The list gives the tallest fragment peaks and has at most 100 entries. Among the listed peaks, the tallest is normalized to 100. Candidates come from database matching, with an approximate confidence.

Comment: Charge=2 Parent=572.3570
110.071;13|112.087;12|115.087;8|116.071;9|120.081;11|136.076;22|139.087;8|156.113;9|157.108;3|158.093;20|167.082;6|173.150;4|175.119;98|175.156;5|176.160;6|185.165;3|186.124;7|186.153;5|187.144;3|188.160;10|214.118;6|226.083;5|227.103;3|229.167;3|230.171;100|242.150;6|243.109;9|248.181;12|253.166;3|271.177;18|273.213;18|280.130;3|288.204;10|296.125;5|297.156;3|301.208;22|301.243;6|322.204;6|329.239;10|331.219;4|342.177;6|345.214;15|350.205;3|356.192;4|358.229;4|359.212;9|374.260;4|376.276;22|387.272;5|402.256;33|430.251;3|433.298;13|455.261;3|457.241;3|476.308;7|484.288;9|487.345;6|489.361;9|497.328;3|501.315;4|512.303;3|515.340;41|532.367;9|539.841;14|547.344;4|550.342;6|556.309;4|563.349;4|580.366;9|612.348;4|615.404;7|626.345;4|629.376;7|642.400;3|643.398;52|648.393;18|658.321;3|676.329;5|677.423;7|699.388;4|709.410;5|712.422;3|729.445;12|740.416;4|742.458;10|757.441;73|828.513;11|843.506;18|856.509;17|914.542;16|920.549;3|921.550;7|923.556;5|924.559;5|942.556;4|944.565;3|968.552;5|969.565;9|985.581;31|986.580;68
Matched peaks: 175.119 y1 +R; 288.204 y2 +L; 387.272 y3 +V; 501.315 y4 +N; 629.376 y5 +Q; 742.458 y6 +L; 843.506 y7 +T; 301.208 b1 +[TMT6plex]-A; 402.256 b2 +T; 515.340 b3 +L; 643.398 b4 +Q; 757.441 b5 +N; 856.509 b6 +V; 157.108 y1-H2O; 158.093 y1-NH3; 271.177 y2-NH3; 484.288 y4-NH3; 612.348 y5-NH3; 497.328 b3-H2O; 740.416 b5-NH3; 273.213 a1; 374.260 a2; 487.345 a3; 615.404 a4; 729.445 a5; 828.513 a6; 563.349 precursor-H2O++; 186.124 int. NV-CO; 214.118 int. NV; 242.150 int. LQ; 243.109 int. QN; 342.177 int. QNV; 356.192 int. LQN; 455.261 int. LQNV; 457.241 int. TLQN; 112.087 Imm-R-NH3; 230.171 intact tag
Suggested sequence: [TMT6plex]-ATLQNVLR, 0.99
Mods: a TMT 6/10/11-plex tag on the N-terminus
Elemental formula: C47[13C]4H91N14[15N]O14
Calculated monoisotopic mass: 1142.6974 Da
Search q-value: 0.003
From protein: Importin subunit beta-1 (KPNB1, Q14974)
Residues: 586-593
Precursor neutral mass: 1142.699 Da
Cleavage: one end was not made by the enzyme
Residues whose order the peaks leave open: none

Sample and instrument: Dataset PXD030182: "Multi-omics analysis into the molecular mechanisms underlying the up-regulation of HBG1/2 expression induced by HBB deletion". The sample material stems from Homo sapiens. FASP trypsin digestion, 6-plex TMT labelling, HPLC peptide fractionation, TiO2 phosphopeptide enrichment; nano-LC (EASY-nLC 1000) C18 gradient with formic acid/acetonitrile, Orbitrap Exploris 480, DDA top-15 HCD. Sample details: strain: HUDEP2; material: cells; mixed conditions: wild type and HBB knockout. Digestion of the proteins employed trypsin. Fragmentation type: HCD.